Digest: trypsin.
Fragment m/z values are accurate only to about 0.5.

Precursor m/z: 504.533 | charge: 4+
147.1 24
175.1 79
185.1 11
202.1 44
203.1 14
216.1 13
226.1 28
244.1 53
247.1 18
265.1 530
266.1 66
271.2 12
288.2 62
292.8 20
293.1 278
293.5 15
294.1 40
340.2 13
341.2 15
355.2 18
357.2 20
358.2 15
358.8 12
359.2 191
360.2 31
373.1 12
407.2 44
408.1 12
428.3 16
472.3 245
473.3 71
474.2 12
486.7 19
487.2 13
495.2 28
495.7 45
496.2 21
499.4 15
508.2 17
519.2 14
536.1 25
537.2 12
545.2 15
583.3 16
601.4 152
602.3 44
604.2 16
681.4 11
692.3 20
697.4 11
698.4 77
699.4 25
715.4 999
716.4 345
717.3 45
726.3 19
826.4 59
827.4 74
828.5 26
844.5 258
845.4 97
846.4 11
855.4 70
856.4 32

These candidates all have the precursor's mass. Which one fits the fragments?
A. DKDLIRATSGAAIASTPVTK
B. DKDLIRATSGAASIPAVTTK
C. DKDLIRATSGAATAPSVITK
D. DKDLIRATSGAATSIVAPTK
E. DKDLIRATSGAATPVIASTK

E - DKDLIRATSGAATPVIASTK.

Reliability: 0.99
Ions assigned: 147.1 = y1 | 715.4 = y7 | 244.1 = b2 | 359.2 = b3 | 472.3 = b4 | 293.1 = b5(2+) | 601.4 = y6-NH3 | 698.4 = y7-NH3 | 226.1 = b2-H2O | 360.2 = b3 isotope | 473.3 = b4 isotope | 716.4 = y7 isotope